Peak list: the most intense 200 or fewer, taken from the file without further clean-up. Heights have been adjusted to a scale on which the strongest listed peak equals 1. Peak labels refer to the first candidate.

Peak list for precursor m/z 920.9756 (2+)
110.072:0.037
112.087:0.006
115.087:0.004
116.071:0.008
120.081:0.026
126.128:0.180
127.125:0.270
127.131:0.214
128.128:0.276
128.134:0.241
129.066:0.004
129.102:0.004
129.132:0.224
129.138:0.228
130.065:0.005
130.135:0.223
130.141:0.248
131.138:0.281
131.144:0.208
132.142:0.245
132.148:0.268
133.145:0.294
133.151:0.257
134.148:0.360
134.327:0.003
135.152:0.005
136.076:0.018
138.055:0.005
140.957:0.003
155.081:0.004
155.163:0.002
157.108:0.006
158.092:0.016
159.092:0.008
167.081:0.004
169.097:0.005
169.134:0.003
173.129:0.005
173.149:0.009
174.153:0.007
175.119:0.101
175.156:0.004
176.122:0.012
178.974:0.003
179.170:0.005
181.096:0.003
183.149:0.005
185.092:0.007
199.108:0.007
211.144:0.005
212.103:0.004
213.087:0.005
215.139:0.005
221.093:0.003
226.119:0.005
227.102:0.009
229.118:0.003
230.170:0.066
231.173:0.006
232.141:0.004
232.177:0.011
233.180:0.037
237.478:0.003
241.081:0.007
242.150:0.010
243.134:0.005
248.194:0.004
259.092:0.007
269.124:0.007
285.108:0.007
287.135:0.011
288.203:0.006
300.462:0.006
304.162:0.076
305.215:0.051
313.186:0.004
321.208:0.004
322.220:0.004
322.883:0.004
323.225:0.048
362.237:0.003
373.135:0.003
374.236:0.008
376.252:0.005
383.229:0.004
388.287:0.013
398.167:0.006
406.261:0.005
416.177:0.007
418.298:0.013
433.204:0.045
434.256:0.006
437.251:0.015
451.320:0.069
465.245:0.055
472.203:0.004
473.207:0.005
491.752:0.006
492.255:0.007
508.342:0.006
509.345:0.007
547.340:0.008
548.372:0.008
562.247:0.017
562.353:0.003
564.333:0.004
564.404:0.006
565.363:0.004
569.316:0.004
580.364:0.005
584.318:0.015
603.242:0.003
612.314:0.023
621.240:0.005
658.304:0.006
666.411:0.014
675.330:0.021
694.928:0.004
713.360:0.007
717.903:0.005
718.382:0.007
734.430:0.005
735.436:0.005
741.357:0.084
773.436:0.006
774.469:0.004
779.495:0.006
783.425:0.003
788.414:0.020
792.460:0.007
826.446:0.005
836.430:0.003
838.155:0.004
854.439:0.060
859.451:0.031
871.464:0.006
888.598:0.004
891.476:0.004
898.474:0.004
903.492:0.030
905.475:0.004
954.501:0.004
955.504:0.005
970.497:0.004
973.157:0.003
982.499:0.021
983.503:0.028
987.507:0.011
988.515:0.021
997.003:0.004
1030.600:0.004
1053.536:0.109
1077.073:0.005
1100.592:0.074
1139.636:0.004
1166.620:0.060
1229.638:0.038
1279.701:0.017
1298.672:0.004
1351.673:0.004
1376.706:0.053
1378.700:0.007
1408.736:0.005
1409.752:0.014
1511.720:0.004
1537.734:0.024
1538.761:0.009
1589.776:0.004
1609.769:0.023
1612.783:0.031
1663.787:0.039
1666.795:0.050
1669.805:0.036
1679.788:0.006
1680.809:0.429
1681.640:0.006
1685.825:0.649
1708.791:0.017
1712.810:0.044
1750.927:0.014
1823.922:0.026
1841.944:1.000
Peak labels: {"175.119": "y_1", "304.162": "y_2", "433.204": "y_3", "562.247": "y_4", "675.330": "y_5", "788.414": "y_6", "859.451": "y_7", "987.507": "y_8", "1100.592": "y_9", "1229.638": "y_10", "1376.706": "y_11", "465.245": "b_1", "612.314": "b_2", "741.357": "b_3", "854.439": "b_4", "982.499": "b_5", "1053.536": "b_6", "1166.620": "b_7", "1279.701": "b_8", "1408.736": "b_9", "157.108": "y_1-H2O", "158.092": "y_1-NH3", "287.135": "y_2-NH3", "416.177": "y_3-NH3", "658.304": "y_5-NH3", "836.430": "b_4-H2O", "437.251": "a_1", "584.318": "a_2", "713.360": "a_3", "826.446": "a_4", "954.501": "a_5", "313.186": "LQA internal", "112.087": "imm(R-NH3)", "120.081": "imm(F)", "305.215": "intact tag", "126.128": "reporter", "127.125": "reporter", "127.131": "reporter", "128.128": "reporter", "128.134": "reporter", "129.132": "reporter", "129.138": "reporter", "130.135": "reporter", "130.141": "reporter", "131.138": "reporter", "131.144": "reporter", "132.142": "reporter", "132.148": "reporter", "133.145": "reporter", "133.151": "reporter", "134.148": "reporter", "135.152": "reporter", "176.122": "y_1 M+1"}
Top hit: [TMTpro]-C[Carbamidomethyl]FELQALLEEER 99%
Mods: a TMTpro tag on the N-terminus and carbamidomethylation on C1
Elemental formula: C74[13C]7H130N18[15N]2O26S
Calculated mass: 1839.9361 Da
Precursor error: +0.3 ppm
Share of listed intensity explained: 61%
From protein: Sarcolemmal membrane-associated protein (SLMAP, A0A9F2QB94)
Protein's organism: Python bivittatus
Neutral mass: 1839.937 Da

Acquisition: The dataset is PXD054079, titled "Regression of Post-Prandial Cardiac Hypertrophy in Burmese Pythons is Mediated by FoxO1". Material from Python bivittatus was analysed. Recorded for this sample: material: heart ventricle tissue; mixed: pooled feeding timepoints (TMT multiplex). Digestion was done with trypsin. Mass spectrometer used: Q Exactive HF-X. Fragment peaks have been charge-reduced to 1+ wherever their charge could be determined.